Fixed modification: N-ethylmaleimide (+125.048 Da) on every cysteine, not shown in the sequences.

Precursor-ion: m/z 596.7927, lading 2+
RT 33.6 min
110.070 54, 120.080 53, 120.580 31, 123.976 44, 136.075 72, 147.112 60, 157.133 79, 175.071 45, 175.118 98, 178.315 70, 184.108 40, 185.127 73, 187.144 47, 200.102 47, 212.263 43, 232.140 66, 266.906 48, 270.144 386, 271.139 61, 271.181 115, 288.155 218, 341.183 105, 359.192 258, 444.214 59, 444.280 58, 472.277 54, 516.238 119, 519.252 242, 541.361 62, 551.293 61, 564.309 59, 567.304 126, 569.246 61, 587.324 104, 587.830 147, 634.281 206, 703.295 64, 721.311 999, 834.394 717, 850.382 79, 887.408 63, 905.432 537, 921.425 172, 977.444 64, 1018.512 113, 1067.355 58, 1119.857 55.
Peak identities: 175.118 = y1; 232.140 = y2; 519.252 = y5; 634.281 = y6; 721.311 = y7; 834.394 = y8; 905.432 = y9; 1018.512 = y10; 175.071 = b2; 288.155 = b3; 359.192 = b4; 472.277 = b5; 703.295 = y7-18; 270.144 = b3-18; 341.183 = b4-18; 444.280 = a5; 157.133 = internal LA-28; 185.127 = internal LA
Top candidate: SSLALSN(deam)GTEGR (confidence 0.99)
Precursor error: -1.9 ppm
Share of listed intensity explained: 68%
Bonds covered: 8 of 11
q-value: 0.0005
Residues the ladder does not order: G8-E10

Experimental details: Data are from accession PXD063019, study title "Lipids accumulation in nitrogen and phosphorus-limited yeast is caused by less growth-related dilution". The study covers Yarrowia lipolytica and Rhodotorula toruloides. Recorded for this sample: strain: IFO0880; material: cells; method: label-free data-dependent acquisition, Orbitrap Fusion Lumos. Protease: trypsin. Acquired with HCD fragmentation.